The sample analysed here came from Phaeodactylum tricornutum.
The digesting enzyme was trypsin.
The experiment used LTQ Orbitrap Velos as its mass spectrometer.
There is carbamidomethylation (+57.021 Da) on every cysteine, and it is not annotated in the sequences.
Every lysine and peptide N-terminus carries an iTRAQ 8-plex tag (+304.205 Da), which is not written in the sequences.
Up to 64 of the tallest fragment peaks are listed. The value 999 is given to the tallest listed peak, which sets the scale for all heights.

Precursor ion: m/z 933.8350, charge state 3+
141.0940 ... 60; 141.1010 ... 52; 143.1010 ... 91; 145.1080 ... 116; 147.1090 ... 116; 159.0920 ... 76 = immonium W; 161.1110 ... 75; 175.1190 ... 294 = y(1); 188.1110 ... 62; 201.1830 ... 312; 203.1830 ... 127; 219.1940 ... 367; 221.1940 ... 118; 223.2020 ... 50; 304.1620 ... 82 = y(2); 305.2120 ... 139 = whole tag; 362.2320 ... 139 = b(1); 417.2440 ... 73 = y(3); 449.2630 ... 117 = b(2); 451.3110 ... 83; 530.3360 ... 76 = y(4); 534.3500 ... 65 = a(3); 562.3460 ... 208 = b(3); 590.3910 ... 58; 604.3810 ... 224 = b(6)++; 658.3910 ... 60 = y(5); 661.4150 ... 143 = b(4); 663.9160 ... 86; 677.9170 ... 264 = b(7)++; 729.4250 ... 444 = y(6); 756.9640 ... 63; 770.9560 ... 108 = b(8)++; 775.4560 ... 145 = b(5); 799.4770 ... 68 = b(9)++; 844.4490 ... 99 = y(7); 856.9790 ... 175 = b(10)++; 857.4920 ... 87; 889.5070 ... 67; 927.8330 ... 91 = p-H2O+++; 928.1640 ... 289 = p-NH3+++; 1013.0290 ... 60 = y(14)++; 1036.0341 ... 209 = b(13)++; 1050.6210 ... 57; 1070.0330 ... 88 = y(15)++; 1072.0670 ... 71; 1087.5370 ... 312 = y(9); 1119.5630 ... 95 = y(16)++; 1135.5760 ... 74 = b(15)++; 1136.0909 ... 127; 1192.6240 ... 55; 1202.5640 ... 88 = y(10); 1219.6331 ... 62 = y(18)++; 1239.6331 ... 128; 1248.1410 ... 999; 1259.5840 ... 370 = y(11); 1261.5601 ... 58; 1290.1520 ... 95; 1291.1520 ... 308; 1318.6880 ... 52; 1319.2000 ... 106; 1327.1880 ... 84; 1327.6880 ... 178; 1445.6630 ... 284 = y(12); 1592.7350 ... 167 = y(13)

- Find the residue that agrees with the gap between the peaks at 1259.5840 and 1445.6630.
  A difference of 186.0790 is observed; it matches tryptophan (W), residue mass 186.0793.

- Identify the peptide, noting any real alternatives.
  #1 GSIVNKFWGDNEDAQLLER [0.99]

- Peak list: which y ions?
  y1, y2, y3, y4, y5, y6, y7, y9, y10, y11, y12, y13, y14, y15, y16 and y18.